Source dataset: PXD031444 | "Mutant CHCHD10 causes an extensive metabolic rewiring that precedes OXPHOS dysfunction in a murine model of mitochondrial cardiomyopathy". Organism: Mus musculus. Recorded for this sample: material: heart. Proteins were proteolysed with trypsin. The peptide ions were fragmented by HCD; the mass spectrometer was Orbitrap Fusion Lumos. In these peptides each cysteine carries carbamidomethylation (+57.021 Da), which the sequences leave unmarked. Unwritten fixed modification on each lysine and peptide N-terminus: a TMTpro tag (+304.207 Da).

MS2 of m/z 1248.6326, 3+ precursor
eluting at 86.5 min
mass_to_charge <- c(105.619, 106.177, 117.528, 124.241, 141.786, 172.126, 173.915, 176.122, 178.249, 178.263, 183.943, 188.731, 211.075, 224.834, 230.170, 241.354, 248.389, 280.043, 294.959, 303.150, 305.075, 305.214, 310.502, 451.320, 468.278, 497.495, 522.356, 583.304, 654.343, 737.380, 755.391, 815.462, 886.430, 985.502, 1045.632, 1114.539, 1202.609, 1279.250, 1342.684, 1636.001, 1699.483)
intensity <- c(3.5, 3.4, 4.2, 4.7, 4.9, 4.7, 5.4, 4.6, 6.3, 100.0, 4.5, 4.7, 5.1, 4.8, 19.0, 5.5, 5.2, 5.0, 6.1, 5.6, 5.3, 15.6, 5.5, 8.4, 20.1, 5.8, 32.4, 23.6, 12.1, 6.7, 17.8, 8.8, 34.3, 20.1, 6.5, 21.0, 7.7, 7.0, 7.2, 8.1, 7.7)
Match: YDATMVEINPMVEDSDGKVLCMDAK, 0.90
Modified residues: only the fixed ones
Theoretical neutral mass: 3742.8748 Da
Mass error: +0.3 ppm
Explained intensity: 45%
Cleavages seen: 10 of 24
Source protein: Succinate--CoA ligase [ADP-forming] subunit beta, mitochondrial (Sucla2, Q9Z2I9)
Location: 250-274
Species: Mus musculus
Neutral mass: 3742.876 Da
Order not shown by the fragments: I8-D16, G17-D23
Explained peaks:
mz,ion
886.430,b5
522.356,y2
583.304,b2
1114.539,b7
468.278,b1
985.502,b6
755.391,b4
305.214,cleaved tag
654.343,b3
815.462,y9^2
451.320,y1
737.380,b4-H2O